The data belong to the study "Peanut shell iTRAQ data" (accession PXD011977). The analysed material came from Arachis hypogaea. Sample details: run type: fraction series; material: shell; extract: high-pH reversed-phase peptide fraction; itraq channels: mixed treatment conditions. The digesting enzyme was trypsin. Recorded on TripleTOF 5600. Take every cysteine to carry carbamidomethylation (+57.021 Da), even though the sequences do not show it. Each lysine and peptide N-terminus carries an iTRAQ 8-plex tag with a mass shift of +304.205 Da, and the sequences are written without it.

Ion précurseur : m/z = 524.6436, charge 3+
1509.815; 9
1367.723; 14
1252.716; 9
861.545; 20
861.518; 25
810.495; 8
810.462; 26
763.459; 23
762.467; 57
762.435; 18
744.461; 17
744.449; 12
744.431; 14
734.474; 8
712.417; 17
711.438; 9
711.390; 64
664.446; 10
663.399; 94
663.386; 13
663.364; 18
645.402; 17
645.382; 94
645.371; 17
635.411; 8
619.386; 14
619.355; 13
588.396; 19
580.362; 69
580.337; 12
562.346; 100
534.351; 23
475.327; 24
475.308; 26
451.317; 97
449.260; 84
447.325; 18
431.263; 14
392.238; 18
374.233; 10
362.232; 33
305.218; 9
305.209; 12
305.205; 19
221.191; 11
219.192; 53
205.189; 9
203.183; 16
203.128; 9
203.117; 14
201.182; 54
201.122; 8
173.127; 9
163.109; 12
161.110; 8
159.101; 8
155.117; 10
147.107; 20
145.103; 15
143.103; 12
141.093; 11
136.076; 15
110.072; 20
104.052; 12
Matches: {"SGITVVMEK": "high"}
PTMs: only the fixed ones
Calculated mass: 1570.9214 Da
Error: -7.9 ppm
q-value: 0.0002
Protein: Glucose-1-phosphate adenylyltransferase (Ahy_A07g036278, A0A445CFS5)
Residues the ladder does not order: none
Peak annotations:
- 562.346: b3
- 451.317: y1
- 663.399: b4
- 645.382: b4-H2O
- 449.260: b2
- 580.362: y2
- 711.390: y3
- 762.467: b5
- 810.462: y4
- 534.351: a3
- 861.545: b6
- 392.238: b1
- 744.461: b5-H2O
- 431.263: b2-H2O
- 104.052: Imm-M
- 305.209: whole tag
- 173.127: internal TV-CO
- 201.122: internal TV